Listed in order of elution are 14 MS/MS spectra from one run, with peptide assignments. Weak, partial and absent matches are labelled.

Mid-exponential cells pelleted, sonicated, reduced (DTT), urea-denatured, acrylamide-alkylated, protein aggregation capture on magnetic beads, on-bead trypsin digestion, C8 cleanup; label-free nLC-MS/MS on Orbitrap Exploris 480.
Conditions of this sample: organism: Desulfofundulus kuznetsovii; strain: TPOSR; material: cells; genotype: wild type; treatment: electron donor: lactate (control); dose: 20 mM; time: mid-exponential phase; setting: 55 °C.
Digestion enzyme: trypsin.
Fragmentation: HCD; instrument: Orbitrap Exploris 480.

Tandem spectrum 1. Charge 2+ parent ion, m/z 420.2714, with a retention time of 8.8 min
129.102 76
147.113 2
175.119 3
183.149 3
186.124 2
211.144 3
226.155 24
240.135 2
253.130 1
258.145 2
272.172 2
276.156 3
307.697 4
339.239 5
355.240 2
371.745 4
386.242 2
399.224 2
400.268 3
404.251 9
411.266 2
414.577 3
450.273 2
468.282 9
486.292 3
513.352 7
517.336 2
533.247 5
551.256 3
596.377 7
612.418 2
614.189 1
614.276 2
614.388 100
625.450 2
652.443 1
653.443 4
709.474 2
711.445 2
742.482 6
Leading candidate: PKPIKEK
Match confidence: 99%
Other candidates: n/a
Share of listed intensity explained: 83%
Labelled peaks: 129.102 [y1-H2O], 147.113 [y1], 183.149 [int(PI-CO)], 211.144 [int(PI)], 226.155 [b2], 258.145 [y2-H2O], 276.156 [y2], 307.697 [y5^2+], 339.239 [int(KPI)], 371.745 [y6^2+], 386.242 [y3-H2O], 404.251 [y3], 411.266 [p-H2O^2+], 468.282 [int(PIKE)], 517.336 [y4], 596.377 [y5-H2O], 614.388 [y5], 742.482 [y6]

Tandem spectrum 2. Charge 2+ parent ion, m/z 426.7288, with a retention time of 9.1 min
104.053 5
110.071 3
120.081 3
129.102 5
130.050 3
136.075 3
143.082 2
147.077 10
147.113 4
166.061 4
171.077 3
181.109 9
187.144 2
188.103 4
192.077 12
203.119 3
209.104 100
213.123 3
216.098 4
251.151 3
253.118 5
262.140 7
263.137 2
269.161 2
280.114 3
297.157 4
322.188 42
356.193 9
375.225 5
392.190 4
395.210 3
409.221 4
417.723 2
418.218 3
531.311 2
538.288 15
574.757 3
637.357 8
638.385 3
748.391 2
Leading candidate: NTVYLDK
Match confidence: 99%
Other candidates: n/a
Share of listed intensity explained: 21%
Labelled peaks: 129.102 [y1-H2O], 136.075 [imm. Y], 147.113 [y1], 188.103 [a2], 216.098 [b2], 262.140 [y2], 297.157 [b3-H2O], 375.225 [y3], 417.723 [p-H2O^2+], 418.218 [p-NH3^2+], 538.288 [y4], 637.357 [y5]

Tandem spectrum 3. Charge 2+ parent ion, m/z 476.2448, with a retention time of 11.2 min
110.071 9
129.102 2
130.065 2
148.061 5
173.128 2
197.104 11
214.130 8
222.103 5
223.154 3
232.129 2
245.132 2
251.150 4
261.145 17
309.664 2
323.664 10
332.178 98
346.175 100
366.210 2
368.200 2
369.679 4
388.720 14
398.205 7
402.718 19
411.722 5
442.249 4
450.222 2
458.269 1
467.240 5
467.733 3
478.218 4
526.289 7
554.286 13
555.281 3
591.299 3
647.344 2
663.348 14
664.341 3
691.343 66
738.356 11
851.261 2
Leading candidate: GRPGWHIE
Match confidence: 50%
Other candidates: GRPGWHLE (50%)
Leucine and isoleucine cannot be told apart here.
Labelled peaks for the leading candidate: 110.071 [imm. H], 148.061 [y1], 197.104 [b2-NH3], 214.130 [b2], 223.154 [int(HI-CO)], 251.150 [int(HI)], 261.145 [y2], 346.175 [b6^2+], 368.200 [b4], 369.679 [y6^2+], 398.205 [y3], 402.718 [b7^2+], 467.240 [p-H2O^2+], 467.733 [p-NH3^2+], 478.218 [int(PGWH)], 526.289 [a5], 554.286 [b5], 663.348 [a6], 691.343 [b6], 738.356 [y6]

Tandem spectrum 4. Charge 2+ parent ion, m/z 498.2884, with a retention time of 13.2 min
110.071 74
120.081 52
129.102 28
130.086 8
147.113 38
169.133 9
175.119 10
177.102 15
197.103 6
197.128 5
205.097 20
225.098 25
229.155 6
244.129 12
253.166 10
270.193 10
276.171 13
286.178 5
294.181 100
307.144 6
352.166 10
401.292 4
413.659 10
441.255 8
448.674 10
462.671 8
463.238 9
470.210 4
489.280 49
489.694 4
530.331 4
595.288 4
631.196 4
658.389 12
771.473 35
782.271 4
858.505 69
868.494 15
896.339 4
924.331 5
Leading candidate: no reliable match

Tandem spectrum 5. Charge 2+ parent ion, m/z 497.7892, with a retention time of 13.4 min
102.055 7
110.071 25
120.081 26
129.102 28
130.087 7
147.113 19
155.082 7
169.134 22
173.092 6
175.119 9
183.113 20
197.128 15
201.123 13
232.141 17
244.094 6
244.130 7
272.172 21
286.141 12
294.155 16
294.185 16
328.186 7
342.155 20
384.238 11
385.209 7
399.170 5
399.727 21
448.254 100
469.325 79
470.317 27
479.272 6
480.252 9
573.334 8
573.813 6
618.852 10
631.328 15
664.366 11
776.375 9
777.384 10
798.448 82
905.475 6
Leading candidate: VPPQLIDGR
Match confidence: 99%
Other candidates: n/a
Share of listed intensity explained: 42%
Labelled peaks: 169.134 [a2], 175.119 [y1], 197.128 [b2], 232.141 [y2], 286.141 [int(IDG)], 294.185 [b3], 399.727 [y7^2+], 448.254 [y8^2+], 573.334 [y5], 664.366 [int(PPQLID)], 798.448 [y7]

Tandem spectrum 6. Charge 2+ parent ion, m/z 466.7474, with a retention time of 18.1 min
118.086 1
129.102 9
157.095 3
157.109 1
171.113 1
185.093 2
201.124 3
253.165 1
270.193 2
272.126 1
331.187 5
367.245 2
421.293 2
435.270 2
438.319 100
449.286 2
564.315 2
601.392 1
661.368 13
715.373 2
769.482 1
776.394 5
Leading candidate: GVDPEFIR
Match confidence: 99%
Other candidates: n/a
Share of listed intensity explained: 27%
Labelled peaks: 129.102 [a2], 157.095 [b2], 157.109 [y1-H2O], 270.193 [y2-H2O], 272.126 [b3], 331.187 [y5^2+], 435.270 [y3], 564.315 [y4], 661.368 [y5], 776.394 [y6]

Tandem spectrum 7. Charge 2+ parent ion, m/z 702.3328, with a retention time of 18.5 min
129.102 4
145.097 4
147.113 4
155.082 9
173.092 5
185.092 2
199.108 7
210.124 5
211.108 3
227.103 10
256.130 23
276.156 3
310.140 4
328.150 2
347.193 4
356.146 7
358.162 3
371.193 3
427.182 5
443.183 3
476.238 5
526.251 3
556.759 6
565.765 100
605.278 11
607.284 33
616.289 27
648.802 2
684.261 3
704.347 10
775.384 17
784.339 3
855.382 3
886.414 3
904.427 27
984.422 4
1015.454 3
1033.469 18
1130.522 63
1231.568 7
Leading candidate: ATTPEEAVEEAEK
Match confidence: 99%
Other candidates: n/a
Share of listed intensity explained: 94%
Labelled peaks: 129.102 [y1-H2O], 145.097 [a2], 147.113 [y1], 155.082 [b2-H2O], 173.092 [b2], 199.108 [int(TP)], 227.103 [int(PE)], 256.130 [b3-H2O], 276.156 [y2], 310.140 [int(TPE-H2O)], 328.150 [int(TPE)], 347.193 [y3], 356.146 [int(PEE)], 358.162 [int(VEE)], 371.193 [b4], 427.182 [int(PEEA)], 476.238 [y4], 526.251 [int(PEEAV)], 556.759 [y10-H2O^2+], 565.765 [y10^2+], 605.278 [y5], 607.284 [y11-H2O^2+], 616.289 [y11^2+], 704.347 [y6], 775.384 [y7], 886.414 [y8-H2O], 904.427 [y8], 1015.454 [y9-H2O], 1033.469 [y9], 1130.522 [y10], 1231.568 [y11]

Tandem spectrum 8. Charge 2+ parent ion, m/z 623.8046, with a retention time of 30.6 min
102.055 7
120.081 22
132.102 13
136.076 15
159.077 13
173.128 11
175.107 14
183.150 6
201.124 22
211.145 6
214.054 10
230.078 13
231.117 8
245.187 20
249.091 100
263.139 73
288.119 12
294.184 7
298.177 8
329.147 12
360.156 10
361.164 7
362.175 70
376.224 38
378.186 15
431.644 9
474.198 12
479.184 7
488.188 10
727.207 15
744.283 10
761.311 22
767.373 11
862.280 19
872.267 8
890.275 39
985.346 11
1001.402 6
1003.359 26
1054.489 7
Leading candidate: TGEPFDNPITVG
Match confidence: 80%
Other candidates: n/a
Labelled peaks: 102.055 [imm. E], 120.081 [imm. F], 159.077 [b2], 175.107 [y2], 288.119 [b3], 744.283 [b7-NH3], 761.311 [b7], 1054.489 [b10-H2O]

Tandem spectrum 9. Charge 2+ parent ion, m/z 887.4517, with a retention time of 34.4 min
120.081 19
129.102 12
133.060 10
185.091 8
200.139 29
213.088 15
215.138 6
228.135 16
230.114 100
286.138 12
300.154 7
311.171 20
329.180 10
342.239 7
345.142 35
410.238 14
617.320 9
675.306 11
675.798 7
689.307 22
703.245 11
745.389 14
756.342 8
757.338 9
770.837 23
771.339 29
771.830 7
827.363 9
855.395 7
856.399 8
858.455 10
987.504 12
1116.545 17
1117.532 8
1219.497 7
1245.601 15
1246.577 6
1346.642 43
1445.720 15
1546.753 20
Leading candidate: NITVTEEEIQAEIER
Match confidence: 99%
Other candidates: n/a
Share of listed intensity explained: 38%
Labelled peaks: 200.139 [a2], 228.135 [b2], 311.171 [b3-H2O], 329.180 [b3], 410.238 [b4-H2O], 617.320 [y5], 745.389 [y6], 858.455 [y7], 987.504 [y8], 1116.545 [y9], 1245.601 [y10], 1346.642 [y11], 1445.720 [y12], 1546.753 [y13]

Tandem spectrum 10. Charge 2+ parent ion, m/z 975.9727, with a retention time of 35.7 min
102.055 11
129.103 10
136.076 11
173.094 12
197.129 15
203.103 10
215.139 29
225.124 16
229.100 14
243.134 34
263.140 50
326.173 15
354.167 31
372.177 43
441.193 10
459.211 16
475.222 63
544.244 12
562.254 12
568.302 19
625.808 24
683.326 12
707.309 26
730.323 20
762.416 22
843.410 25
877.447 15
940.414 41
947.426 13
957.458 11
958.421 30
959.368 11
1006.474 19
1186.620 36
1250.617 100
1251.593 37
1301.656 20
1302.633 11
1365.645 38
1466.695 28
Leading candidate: EIELTDPFEN[Deamidated]M[Oxidation]GAQLVK
Match confidence: 98%
Other candidates: n/a
Share of listed intensity explained: 52%
Labelled peaks: 102.055 [a1], 129.103 [y1-H2O], 215.139 [a2], 225.124 [b2-H2O], 243.134 [b2], 354.167 [b3-H2O], 372.177 [b3], 459.211 [int(ELTD)], 568.302 [b5-H2O], 625.808 [y11^2+], 683.326 [y12^2+], 762.416 [y7], 877.447 [y8], 1006.474 [y9], 1186.620 [y11-CH4SO], 1250.617 [y11], 1365.645 [y12], 1466.695 [y13]

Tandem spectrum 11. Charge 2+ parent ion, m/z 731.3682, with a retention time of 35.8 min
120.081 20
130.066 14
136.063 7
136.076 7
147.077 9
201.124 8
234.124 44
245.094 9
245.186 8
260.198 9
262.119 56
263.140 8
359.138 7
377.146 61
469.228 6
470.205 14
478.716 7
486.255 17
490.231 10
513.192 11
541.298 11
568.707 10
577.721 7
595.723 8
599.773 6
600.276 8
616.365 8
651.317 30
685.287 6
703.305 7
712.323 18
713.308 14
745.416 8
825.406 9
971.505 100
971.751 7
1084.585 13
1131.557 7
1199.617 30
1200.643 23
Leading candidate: NFDLPEELQDIK selected as M+1
Match confidence: 99%
Other candidates: n/a
Share of listed intensity explained: 60%
Labelled peaks: 120.081 [imm. F], 234.124 [a2], 245.094 [b2-NH3], 260.198 [y2], 262.119 [b2], 359.138 [b3-H2O], 377.146 [b3], 469.228 [int(LPEE)], 486.255 [y8^2+], 490.231 [b4], 616.365 [y5], 745.416 [y6], 971.505 [y8], 1084.585 [y9], 1199.617 [y10]

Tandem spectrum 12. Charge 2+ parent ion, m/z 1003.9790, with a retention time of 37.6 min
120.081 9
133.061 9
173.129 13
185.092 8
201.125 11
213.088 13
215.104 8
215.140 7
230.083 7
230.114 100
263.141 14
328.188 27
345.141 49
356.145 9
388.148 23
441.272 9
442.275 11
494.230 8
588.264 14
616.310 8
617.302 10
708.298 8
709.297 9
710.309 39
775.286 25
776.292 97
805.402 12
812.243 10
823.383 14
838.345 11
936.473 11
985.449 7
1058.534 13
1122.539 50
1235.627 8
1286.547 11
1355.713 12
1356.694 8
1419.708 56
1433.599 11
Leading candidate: SISANDPSIGELISEAM[Oxidation]EK
Match confidence: 90%
Other candidates: n/a
Share of listed intensity explained: 35%
Labelled peaks: 173.129 [a2], 201.125 [b2], 388.148 [int(SAND)], 494.230 [y4], 588.264 [b6], 710.309 [y6], 823.383 [y7], 936.473 [y8], 1058.534 [y10-CH4SO], 1122.539 [y10], 1235.627 [y11], 1355.713 [y13-CH4SO], 1419.708 [y13]

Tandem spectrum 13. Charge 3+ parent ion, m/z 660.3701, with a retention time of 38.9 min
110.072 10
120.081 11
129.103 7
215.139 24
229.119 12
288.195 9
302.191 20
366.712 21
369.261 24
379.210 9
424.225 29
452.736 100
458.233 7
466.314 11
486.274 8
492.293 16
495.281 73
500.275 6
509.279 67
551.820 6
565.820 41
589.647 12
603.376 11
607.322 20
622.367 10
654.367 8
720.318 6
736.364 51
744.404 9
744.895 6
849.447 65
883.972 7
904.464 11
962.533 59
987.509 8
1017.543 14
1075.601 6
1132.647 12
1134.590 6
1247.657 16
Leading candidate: RVIPHEDGILLEDIFGR
Match confidence: 45%
Other candidates: RVIPHEDGLLLEDIFGR (45%)
Leucine and isoleucine cannot be told apart here.
Labelled peaks for the leading candidate: 110.072 [imm. H], 120.081 [b2-NH3^2+], 229.119 [int(DI)], 302.191 [b5^2+], 366.712 [b6^2+], 369.261 [b3], 379.210 [y3], 424.225 [b7^2+], 452.736 [b8^2+], 466.314 [b4], 492.293 [y4], 500.275 [b9-H2O^2+], 509.279 [b9^2+], 565.820 [b10^2+], 603.376 [b5], 607.322 [y5], 622.367 [b11^2+], 736.364 [y6], 744.404 [b13^2+], 849.447 [y7], 904.464 [b8], 962.533 [y8], 1017.543 [b9], 1132.647 [y10], 1247.657 [y11]

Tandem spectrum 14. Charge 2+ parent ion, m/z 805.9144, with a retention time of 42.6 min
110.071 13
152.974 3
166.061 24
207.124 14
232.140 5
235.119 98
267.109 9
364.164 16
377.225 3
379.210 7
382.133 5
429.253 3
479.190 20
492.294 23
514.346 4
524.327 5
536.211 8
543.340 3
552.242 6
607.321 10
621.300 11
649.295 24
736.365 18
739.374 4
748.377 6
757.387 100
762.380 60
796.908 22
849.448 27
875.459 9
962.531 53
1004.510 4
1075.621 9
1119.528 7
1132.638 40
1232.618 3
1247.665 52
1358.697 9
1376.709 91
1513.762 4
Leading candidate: PHEDGLLLEDIFGR
Match confidence: 50%
Other candidates: PHEDGILLEDIFGR (50%)
Leucine and isoleucine cannot be told apart here.
Labelled peaks for the leading candidate: 110.071 [imm. H], 207.124 [a2], 232.140 [y2], 235.119 [b2], 267.109 [int(HE)], 364.164 [b3], 379.210 [y3], 382.133 [int(HED)], 479.190 [b4], 492.294 [y4], 536.211 [b5], 607.321 [y5], 621.300 [a6], 649.295 [b6], 736.365 [y6], 748.377 [y13-H2O^2+], 757.387 [y13^2+], 762.380 [b7], 796.908 [p-H2O^2+], 849.448 [y7], 875.459 [b8], 962.531 [y8], 1004.510 [b9], 1075.621 [y9], 1119.528 [b10], 1132.638 [y10], 1232.618 [b11], 1247.665 [y11], 1358.697 [y12-H2O], 1376.709 [y12], 1513.762 [y13]